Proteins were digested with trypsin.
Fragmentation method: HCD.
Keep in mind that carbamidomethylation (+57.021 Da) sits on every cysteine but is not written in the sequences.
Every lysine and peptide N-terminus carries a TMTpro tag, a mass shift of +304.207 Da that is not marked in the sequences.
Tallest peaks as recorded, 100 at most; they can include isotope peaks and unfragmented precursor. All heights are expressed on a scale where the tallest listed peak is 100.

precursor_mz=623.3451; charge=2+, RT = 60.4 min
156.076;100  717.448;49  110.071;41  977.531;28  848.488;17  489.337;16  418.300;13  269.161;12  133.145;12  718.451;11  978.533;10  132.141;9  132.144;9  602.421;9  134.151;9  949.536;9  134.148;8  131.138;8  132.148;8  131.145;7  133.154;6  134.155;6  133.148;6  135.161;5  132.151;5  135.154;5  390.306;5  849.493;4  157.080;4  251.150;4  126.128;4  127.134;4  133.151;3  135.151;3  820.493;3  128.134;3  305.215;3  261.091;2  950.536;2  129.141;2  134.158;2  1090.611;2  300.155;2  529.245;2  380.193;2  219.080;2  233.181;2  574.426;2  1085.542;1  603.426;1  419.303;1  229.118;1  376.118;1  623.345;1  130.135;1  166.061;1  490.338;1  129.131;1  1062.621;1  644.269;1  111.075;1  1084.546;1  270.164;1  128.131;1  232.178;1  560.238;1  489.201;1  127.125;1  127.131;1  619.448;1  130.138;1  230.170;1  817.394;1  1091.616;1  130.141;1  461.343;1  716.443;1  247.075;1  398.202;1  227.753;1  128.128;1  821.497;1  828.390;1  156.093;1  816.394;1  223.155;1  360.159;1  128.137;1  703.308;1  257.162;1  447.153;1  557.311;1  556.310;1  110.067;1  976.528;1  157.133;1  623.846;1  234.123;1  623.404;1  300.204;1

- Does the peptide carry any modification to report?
  No, nothing to report.

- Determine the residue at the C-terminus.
  That is histidine (H).

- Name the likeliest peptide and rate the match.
  LALDMEIH (very high)

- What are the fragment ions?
  imm. H 110.07, imm. H isotope 111.08, reporter 126.13, reporter 127.13, reporter 127.13, reporter 127.13, reporter 128.13, reporter 128.13, reporter 128.13, reporter 128.14, reporter 129.13, reporter 129.14, reporter 130.14, reporter 130.14, reporter 130.14, reporter 131.14, reporter 131.15, reporter 132.14, reporter 132.14, reporter 132.15, reporter 132.15, reporter 133.15, reporter 133.15, reporter 133.15, reporter 133.15, reporter 134.15, reporter 134.15, reporter 134.16, reporter 134.16, reporter 135.15, reporter 135.15, reporter 135.16, y1 156.08, y1 isotope 157.08, int. DM-CO 219.08, int. LD 229.12, int. DM 247.08, y2-H2O 251.15, int. ME 261.09, y2 269.16, y2 isotope 270.16, int. ALD 300.16, cleaved tag 305.22, int. LDM 360.16, int. DME 376.12, y3-H2O 380.19, a1 390.31, y3 398.20, b1 418.30, b1 isotope 419.30, a2 461.34, int. LDME 489.20, b2 489.34, b2 isotope 490.34, y4 529.25, a3 574.43, b3 602.42, b3 isotope 603.43, precursor^2+ 623.35, precursor^2+ isotope 623.85, y5 644.27, b4 717.45, b4 isotope 718.45, a5 820.49, a5 isotope 821.50, y7 828.39, b5 848.49, b5 isotope 849.49, a6 949.54, a6 isotope 950.54, b6 977.53, b6 isotope 978.53, a7 1062.62, b7 1090.61, b7 isotope 1091.62